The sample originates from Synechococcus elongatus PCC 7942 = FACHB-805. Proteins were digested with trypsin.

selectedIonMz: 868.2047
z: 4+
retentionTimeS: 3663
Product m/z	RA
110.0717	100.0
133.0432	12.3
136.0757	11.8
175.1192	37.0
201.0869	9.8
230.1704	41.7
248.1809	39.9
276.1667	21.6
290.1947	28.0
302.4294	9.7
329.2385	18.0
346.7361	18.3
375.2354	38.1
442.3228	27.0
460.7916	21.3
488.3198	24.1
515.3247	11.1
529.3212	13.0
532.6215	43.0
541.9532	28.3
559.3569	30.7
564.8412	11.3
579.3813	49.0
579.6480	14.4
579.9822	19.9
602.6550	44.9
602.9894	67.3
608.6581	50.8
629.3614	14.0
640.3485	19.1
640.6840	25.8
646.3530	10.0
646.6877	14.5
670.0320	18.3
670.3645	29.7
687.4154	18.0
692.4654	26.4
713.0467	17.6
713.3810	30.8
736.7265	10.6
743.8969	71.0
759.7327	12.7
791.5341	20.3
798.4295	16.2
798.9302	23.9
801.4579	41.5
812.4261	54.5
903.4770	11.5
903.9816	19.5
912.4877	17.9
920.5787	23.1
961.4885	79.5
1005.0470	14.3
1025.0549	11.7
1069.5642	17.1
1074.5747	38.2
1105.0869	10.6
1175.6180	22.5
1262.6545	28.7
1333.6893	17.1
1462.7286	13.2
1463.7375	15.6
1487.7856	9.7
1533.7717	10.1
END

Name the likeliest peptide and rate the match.
(+229.16)-VIHLVEHAENDHLSLAEASTLC(+57.02)NQAIVTR
Match confidence: 99%

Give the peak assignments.
  110.07 Imm-H
  133.04 Imm-C(cam)
  175.12 y1+
  201.09 internal-AE
  230.17 whole tag
  276.17 y2+
  290.19 b3++
  329.24 b1+
  346.74 b4++
  375.24 y3+
  442.32 b2+
  460.79 b6++
  488.32 y4+
  529.32 b7++
  541.95 b12+++
  559.36 y5+
  564.84 b8++
  579.38 b3+
  579.65 b13+++
  579.98 b13+++ M+1
  608.66 b14+++
  629.36 b9++
  646.35 b15+++
  646.69 b15+++ M+1
  670.03 b16+++
  670.36 b16+++ M+1
  687.42 y6+
  692.47 b4+
  713.05 b17+++
  713.38 b17+++ M+1
  736.73 b18+++
  743.90 b11++
  791.53 b5+
  801.46 y7+
  812.43 b12++
  903.48 b14-H2O++
  903.98 b14-H2O++ M+1
  912.49 b14++
  920.58 b6+
  961.49 y8+
  1074.57 y9+
  1175.62 y10+
  1262.65 y11+
  1333.69 y12+
  1462.73 y13+
  1463.74 y13+ M+1
  1533.77 y14+

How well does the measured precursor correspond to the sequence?
That is an error of -2.6 ppm, since the calculated m/z is 868.2069.

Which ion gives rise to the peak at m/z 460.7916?
The peak at m/z 460.7916 is assigned to b6++, which represents the first 6 residues (VIHLVE), charge 2+.

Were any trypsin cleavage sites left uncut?
No.